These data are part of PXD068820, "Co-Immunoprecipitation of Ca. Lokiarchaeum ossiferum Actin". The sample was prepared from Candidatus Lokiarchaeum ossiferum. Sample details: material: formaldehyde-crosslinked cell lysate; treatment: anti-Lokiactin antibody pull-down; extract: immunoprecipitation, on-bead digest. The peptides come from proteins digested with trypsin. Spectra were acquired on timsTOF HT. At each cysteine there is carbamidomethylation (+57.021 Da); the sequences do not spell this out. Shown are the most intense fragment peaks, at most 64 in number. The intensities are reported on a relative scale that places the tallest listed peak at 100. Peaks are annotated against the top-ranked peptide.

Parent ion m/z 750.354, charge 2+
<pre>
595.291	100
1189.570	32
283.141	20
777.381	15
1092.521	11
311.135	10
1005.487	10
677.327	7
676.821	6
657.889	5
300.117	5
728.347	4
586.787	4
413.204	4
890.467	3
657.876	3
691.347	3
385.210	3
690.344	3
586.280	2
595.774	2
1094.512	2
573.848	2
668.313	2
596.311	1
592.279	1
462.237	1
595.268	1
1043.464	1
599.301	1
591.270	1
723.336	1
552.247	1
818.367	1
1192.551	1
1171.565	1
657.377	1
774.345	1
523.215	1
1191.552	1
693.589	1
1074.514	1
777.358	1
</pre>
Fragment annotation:
462.237 y3 +WEK
591.270 y4 +E
690.344 y5 +V
777.381 y6 +S
890.467 y7 +I
1005.487 y8 +D
1092.521 y9 +S
1189.570 y10 +P
595.291 y10++
676.821 y11++ +Y
311.135 b2 +FY
723.336 b6
1074.514 y9-H2O
1171.565 y10-H2O
586.280 y10-H2O++
668.313 y11-NH3++
283.141 a2
300.117 internal PSD
413.204 internal PSDI
599.301 internal PSDISV
677.327 y11++ M+1
Proposed sequence: FYPSDISVEWEK
Chance of being right: 99%
Calculated mass: 1498.6980 Da
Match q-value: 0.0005
Residues whose order the peaks leave open: W10-K12